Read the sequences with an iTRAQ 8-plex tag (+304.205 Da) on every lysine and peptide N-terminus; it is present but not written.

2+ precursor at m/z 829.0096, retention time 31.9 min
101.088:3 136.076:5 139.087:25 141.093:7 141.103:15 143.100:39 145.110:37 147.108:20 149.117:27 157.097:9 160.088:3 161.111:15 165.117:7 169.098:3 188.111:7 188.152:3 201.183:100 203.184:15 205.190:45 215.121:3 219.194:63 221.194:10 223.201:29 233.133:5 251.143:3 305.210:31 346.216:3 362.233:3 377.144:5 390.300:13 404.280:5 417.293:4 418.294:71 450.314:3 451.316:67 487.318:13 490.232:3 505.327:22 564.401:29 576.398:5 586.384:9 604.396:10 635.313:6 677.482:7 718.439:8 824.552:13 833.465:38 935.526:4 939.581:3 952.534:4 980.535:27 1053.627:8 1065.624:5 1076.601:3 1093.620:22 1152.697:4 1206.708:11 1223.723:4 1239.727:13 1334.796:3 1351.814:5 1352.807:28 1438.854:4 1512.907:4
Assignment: LSVNDFIIK (confident, 99%)
Modifications: only the fixed ones
Elemental formula: C63[13C]14H129N17[15N]2O20
Monoisotopic mass: 1656.0072 Da
Precursor error: -1.5 ppm
Peak assignments: b1 (418.294); y1 (451.316); b5 (833.465); cleaved tag (305.210); y2 (564.401); b6 (980.535); b2 (505.327); b7 (1093.620); b2-H2O (487.318); y4 (824.552); y8 (1239.727); a1 (390.300); b8 (1206.708); b3 (604.396); b3-H2O (586.384); b4 (718.439); y6 (1053.627); y3 (677.482); int NDF (377.144); a3 (576.398); a7 (1065.624); a6 (952.534); y7 (1152.697); y5 (939.581); int NDFI (490.232); b7-NH3 (1076.601)

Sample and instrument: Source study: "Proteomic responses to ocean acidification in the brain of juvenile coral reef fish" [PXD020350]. The origin of the sample is Acanthochromis polyacanthus. The sample: material: whole brain; time: juvenile, 5 weeks old; extract: protein, tryptic peptides, SCX fractionated; mixed channels: control and elevated CO2 (short-term, long-term, inter-generational) for sensitive and tolerant parental phenotypes. Digestion: trypsin. Instrument: Q Exactive HF.